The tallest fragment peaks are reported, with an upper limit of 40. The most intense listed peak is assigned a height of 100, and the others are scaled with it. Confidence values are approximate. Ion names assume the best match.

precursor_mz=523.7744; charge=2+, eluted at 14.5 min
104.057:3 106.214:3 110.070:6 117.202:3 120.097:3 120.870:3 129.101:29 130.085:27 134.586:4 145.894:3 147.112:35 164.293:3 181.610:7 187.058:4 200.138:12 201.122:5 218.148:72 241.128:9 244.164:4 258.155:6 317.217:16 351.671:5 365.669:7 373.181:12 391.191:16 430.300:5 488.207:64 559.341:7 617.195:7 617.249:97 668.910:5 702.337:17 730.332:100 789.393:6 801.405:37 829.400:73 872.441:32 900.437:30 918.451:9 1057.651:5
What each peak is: y1 +K (147.112) | y2 +A (218.148) | y3 +V (317.217) | y4 +I (430.300) | y5 +E (559.341) | y7 +DN[Deamidated] (789.393) | b2 +TR (258.155) | b3 +D (373.181) | b4 +N[Deamidated] (488.207) | b5 +E (617.249) | b6 +I (730.332) | b6++ (365.669) | b7 +V (829.400) | b8 +A (900.437) | y1-H2O (129.101) | y1-NH3 (130.085) | y2-H2O (200.138) | y2-NH3 (201.122) | b2-NH3 (241.128) | a6 (702.337) | a7 (801.405) | a8 (872.441)
What it could be:
1. TRDN[Deamidated]EIVAK - 99%
PTMs: deamidation on N4
Chemical formula: C43H75N13O17
Calculated monoisotopic mass: 1045.5404 Da
Mass error: -5.9 ppm
Explained intensity: 88%
Precursor neutral mass: 1045.534 Da
Order taken from the database: T1-R2

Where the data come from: Proteins were digested with trypsin. MS instrument: Orbitrap Fusion Lumos | fragmentation: HCD.